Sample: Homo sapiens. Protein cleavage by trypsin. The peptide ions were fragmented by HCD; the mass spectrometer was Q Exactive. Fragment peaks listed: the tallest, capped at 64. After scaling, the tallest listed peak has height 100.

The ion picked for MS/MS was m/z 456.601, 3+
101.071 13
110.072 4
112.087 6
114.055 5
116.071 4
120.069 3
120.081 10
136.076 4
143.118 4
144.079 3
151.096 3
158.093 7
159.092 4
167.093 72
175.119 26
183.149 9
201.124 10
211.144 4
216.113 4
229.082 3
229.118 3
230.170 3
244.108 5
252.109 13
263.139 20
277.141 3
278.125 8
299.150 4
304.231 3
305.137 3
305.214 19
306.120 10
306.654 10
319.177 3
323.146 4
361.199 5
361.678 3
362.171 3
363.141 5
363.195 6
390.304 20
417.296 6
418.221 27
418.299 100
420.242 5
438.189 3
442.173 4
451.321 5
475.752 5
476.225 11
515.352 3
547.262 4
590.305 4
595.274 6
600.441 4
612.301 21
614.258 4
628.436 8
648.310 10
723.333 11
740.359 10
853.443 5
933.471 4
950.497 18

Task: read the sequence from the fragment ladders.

The precursor ion (m/z 456.601, charge 3+) has a neutral mass of 1366.781 Da.

Series: y; read from: C-terminus; start: water plus a proton (19.018):
y1 175.119: +156.101 = R
y2 361.199: +186.080 = W
y3 418.221: +57.022 = G
y4 612.301: +194.080 = H(+57.02)
y5 740.359: +128.058 = Q
y6 853.443: +113.084 = L/I
y7 950.497: +97.054 = P
From the end of the y ladder to the whole peptide (MH+): 417.29 = L/I with the terminal +304.21

Take a proton (1.007) as the start and read the b series from the N-terminus:
b1 418.299: +417.292 = L/I with the terminal +304.21
b2 515.352: +97.053 = P
b3 628.436: +113.084 = L/I

The assignment is (+304.21)-LPLQH(+57.02)GWR, and calculation gives its mass as 1366.779 Da. Caveat: nothing in these steps tells L from I.

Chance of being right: 0.90
Marked peaks: 418.30: b1, 418.22: y3, 175.12: y1, 612.30: y4, 390.30: a1, 305.21: whole tag, 950.50: y7, 252.11: internal H(+57.02)G, 101.07: imm(Q), 723.33: y5-NH3, 306.65: y4 2+, 740.36: y5, 183.15: internal PL-CO, 628.44: b3, 158.09: y1-NH3, 595.27: y4-NH3, 112.09: imm(R-NH3), 244.11: internal GW, 475.75: y7 2+, 361.20: y2, 853.44: y6, 590.31: internal PLQH(+57.02)G, 159.09: imm(W), 600.44: a3, 211.14: internal PL, 110.07: imm(H), 933.47: y7-NH3, 216.11: internal GW-CO, 323.15: internal QH(+57.02), 515.35: b2, 362.17: y5-NH3 2+, 438.19: internal H(+57.02)GW